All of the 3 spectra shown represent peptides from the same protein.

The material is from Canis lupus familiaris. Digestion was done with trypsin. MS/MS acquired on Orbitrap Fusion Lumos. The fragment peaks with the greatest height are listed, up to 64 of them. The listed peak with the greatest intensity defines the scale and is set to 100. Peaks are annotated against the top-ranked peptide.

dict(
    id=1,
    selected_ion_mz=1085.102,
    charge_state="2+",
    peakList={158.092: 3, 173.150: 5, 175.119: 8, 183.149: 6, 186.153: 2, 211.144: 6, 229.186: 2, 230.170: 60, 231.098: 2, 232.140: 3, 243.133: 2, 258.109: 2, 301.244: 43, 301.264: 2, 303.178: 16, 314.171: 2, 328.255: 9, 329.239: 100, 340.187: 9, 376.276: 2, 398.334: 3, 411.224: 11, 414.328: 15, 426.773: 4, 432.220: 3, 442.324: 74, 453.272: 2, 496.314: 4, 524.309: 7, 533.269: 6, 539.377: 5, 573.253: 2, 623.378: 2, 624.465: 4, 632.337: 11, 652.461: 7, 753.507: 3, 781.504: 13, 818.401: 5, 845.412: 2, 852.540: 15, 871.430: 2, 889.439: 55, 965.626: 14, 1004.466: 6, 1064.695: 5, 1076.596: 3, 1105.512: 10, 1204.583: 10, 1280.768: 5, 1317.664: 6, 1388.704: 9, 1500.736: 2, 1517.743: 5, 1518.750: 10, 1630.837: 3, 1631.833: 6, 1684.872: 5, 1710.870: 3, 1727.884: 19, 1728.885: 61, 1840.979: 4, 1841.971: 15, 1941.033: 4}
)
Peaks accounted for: 158.092 is y1-NH3, 175.119 is y1, 183.149 is int LP-CO, 211.144 is int LP, 230.170 is intact tag, 231.098 is int TE, 232.140 is y2, 243.133 is int LE, 258.109 is int AGE, 301.244 is a1, 303.178 is y3, 314.171 is int LEA, 329.239 is b1, 340.187 is int PLE, 411.224 is int PLEA, 414.328 is a2, 432.220 is y4, 442.324 is b2, 453.272 is int LPLE, 524.309 is int PLEAL, 533.269 is y5, 539.377 is b3, 623.378 is int PLEALV, 624.465 is a4, 632.337 is y6, 652.461 is b4, 753.507 is a5, 781.504 is b5, 818.401 is y8, 852.540 is b6, 871.430 is y9-H2O, 889.439 is y9, 965.626 is b7, 1004.466 is y10, 1064.695 is b8, 1076.596 is precursor-NH3(2+), 1105.512 is y11, 1204.583 is y12, 1280.768 is b10, 1317.664 is y13, 1388.704 is y14, 1517.743 is y15, 1630.837 is y16, 1710.870 is y17-NH3, 1727.884 is y17, 1840.979 is y18
Candidates:
1. (+229.16)-VLPLEALVTDAGEVTEAGR (99%)

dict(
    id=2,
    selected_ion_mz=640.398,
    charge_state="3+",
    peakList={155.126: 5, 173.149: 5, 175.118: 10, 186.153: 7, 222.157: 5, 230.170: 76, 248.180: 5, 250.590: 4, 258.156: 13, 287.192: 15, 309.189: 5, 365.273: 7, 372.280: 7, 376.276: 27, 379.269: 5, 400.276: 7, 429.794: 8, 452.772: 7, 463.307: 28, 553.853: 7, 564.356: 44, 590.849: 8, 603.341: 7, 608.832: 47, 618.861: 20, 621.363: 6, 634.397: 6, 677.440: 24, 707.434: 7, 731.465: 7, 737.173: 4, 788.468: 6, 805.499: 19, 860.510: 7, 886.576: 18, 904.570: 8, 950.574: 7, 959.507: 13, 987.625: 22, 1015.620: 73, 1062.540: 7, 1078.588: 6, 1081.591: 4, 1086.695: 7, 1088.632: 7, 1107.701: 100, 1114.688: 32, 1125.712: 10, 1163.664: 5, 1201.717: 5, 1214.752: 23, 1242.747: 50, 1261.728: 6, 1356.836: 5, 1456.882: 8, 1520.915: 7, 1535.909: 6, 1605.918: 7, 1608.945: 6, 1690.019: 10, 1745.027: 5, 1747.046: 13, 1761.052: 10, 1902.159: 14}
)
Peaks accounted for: 230.170 is intact tag, 287.192 is b1, 372.280 is a2, 376.276 is y1, 379.269 is b3(2+), 400.276 is b2, 463.307 is y2, 564.356 is y3, 634.397 is precursor-H2O(3+), 677.440 is y4, 788.468 is y5-NH3, 805.499 is y5, 886.576 is b4, 904.570 is y6, 987.625 is a5, 1015.620 is b5, 1086.695 is a6, 1114.688 is b6, 1214.752 is a7, 1242.747 is b7, 1456.882 is b9
Candidates:
1. (+229.16)-GIK(+229.16)EEVQLTSK(+229.16) (99%)

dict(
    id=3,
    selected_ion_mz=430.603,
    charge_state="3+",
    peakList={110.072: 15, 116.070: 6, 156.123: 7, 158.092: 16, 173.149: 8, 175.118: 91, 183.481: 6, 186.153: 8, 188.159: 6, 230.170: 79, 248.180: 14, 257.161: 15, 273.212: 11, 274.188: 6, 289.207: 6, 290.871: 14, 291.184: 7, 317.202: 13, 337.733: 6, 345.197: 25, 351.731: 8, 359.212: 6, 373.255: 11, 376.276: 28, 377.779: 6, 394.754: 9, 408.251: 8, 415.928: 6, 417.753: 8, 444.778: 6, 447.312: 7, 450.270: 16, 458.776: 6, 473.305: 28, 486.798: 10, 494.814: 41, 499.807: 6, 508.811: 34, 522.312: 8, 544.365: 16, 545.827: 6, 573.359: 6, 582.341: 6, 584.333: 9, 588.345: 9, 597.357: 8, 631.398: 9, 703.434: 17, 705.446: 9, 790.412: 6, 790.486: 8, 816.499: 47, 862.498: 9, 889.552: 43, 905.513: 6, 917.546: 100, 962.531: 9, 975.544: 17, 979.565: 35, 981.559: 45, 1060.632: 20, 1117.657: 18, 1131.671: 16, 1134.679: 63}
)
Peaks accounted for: 158.092 is y1-NH3, 175.118 is y1, 230.170 is intact tag, 257.161 is y2-NH3, 274.188 is y2, 317.202 is a1, 345.197 is b1, 351.731 is b2(2+), 373.255 is y3, 450.270 is b4-H2O(2+), 473.305 is y6(2+), 499.807 is b5-H2O(2+), 508.811 is b5(2+), 573.359 is int K(+229.16)NT, 588.345 is y5, 816.499 is b3, 889.552 is a4, 917.546 is b4
Candidates:
1. (+229.16)-DK(+229.16)NTVVR (99%)

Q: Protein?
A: Stalled ribosome sensor GCN1 (GCN1, A0A8C0PIM7).